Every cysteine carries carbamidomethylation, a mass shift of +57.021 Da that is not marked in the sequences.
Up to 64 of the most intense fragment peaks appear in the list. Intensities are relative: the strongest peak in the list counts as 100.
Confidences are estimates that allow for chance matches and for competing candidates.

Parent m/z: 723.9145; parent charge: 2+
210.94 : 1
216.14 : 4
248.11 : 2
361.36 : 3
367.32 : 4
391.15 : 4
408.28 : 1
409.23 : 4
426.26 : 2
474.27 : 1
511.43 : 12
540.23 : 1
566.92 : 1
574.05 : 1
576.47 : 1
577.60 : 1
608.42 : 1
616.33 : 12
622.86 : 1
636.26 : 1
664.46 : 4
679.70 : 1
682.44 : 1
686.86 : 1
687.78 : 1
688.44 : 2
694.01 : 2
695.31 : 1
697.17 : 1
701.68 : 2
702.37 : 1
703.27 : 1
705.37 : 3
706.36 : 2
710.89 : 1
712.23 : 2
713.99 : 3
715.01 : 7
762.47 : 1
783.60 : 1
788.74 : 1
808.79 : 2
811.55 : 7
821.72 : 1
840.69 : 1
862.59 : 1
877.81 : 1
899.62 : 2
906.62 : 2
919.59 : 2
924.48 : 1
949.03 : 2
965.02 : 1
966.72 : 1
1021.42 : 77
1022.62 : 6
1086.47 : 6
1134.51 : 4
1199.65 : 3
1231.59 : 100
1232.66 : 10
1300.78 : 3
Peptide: SKPLPIFSTDITK
Reliability: 0.99
Molecular formula: C67H111N15O20 | Monoisotopic mass: 1445.8130 Da | Mass error: +1.0 ppm | Share of listed intensity explained: 79% | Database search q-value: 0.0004
Marked peaks:
* 361.36 = y3
* 664.46 = y6
* 811.55 = y7
* 1021.42 = y9
* 511.43 = y9^2+
* 1134.51 = y10
* 1231.59 = y11
* 616.33 = y11^2+
* 216.14 = b2
* 1086.47 = b10
* 1199.65 = b11
* 1300.78 = b12
* 906.62 = y8-H2O
* 409.23 = b4-NH3
* 715.01 = p-H2O^2+
* 1022.62 = y9 13C
* 1232.66 = y11 13C

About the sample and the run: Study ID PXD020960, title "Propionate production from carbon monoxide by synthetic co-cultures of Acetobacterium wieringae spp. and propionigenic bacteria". Species listed for the study: Acetobacterium wieringae and Anaerotignum neopropionicum DSM 3847. Sample details: strain: Acetobacterium wieringae strain JM + Anaerotignum neopropionicum DSM 3847; material: cell pellet; treatment: carbon monoxide with 20 mM acetate; medium: basal medium with 1 mM formate, 0.1 g/L yeast extract, 20 mM acetate, CO/N2/CO2 (50:30:20) headspace; time: day 4; extract: SDS lysate, in-gel trypsin digest; fraction: gel slice 2. The proteins had been digested by trypsin. How were the spectra acquired? On LTQ Orbitrap, using CID. Fragment m/z values are accurate only to about 0.5.